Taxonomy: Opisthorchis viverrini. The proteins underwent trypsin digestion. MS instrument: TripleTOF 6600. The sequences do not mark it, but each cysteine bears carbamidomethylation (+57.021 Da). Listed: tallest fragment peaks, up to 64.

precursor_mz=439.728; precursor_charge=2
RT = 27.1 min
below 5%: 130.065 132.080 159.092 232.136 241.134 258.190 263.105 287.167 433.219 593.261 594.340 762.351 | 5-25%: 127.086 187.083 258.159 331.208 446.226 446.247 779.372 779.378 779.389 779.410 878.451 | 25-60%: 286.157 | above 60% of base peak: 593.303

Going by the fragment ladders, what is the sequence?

The precursor's neutral mass is 877.441 Da, given m/z 439.728 and charge 2+.

y-ion ladder, read starting at the C-terminus, from H2O plus a proton (19.018):
y2 232.136: +213.118 = a gap that could be G + R, or N + V
y3 331.208: +99.072 = V
y5 593.303: +262.095 = a gap that could be D + F, or M + M
y6 779.378: +186.075 = W
Subtract the last y ion from the whole peptide (MH+): 99.07 = V

b series read N-terminus first; origin at a proton (1.007):
b2 286.157: +285.150 = a gap that could be E + R, or V + W
b3 433.219: +147.062 = F

Joining the ladders at b 433.219 and y 331.208: 115.03 = D

From these steps alone: VWFDV[213.118 Da].

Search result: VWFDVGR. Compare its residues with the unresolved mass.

GR accounts for the 213.118 gap (calc. 213.123).
The peptide's calculated mass is 877.445 Da.

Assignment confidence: confident
Marked peaks: 159.092 (W immonium), 232.136 (y2), 258.159 (a2), 286.157 (b2), 331.208 (y3), 433.219 (b3), 593.303 (y5), 762.351 (y6-NH3), 779.378 (y6), 878.451 (precursor)